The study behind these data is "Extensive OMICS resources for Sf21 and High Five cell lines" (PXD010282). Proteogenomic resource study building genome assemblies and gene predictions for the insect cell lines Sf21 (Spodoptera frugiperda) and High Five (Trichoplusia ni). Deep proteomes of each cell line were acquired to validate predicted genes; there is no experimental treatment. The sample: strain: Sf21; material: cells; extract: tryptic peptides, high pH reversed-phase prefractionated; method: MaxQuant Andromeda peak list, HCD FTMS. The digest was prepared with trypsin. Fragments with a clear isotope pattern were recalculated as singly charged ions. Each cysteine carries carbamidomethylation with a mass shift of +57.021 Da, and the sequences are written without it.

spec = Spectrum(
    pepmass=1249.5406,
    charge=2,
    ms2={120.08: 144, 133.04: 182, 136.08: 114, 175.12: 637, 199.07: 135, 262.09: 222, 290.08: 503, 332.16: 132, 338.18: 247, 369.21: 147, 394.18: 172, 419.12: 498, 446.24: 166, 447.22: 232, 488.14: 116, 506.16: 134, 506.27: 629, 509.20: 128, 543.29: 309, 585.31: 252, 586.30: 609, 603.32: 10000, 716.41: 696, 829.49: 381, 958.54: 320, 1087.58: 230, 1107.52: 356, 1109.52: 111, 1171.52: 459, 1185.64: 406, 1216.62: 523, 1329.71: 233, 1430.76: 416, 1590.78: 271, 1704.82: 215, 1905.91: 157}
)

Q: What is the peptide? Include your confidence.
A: CEESSSNNCTLEEELLPPAYR
Chance of being right: 99%

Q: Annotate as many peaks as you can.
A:
133.04: a1+
136.08: imm(Y)
175.12: y1+
262.09: a2+
290.08: b2+
332.16: internal PAY
338.18: y2+
419.12: b3+
488.14: b4-H2O+
506.16: b4+
506.27: y4+
586.30: y5-NH3+
603.32: y5+
716.41: y6+
829.49: y7+
958.54: y8+
1087.58: y9+
1216.62: y10+
1329.71: y11+
1430.76: y12+
1590.78: y13+
1704.82: y14+
1905.91: y16+

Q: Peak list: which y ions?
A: y1, y2, y4, y5, y6, y7, y8, y9, y10, y11, y12, y13, y14 and y16.

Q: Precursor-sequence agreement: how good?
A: The expected m/z is 1249.5441, making the error -2.8 ppm.

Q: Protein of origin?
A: Small ribosomal subunit protein bS6m (LOC118263382, Q95UN1, Spodoptera frugiperda), residues 96 to 116.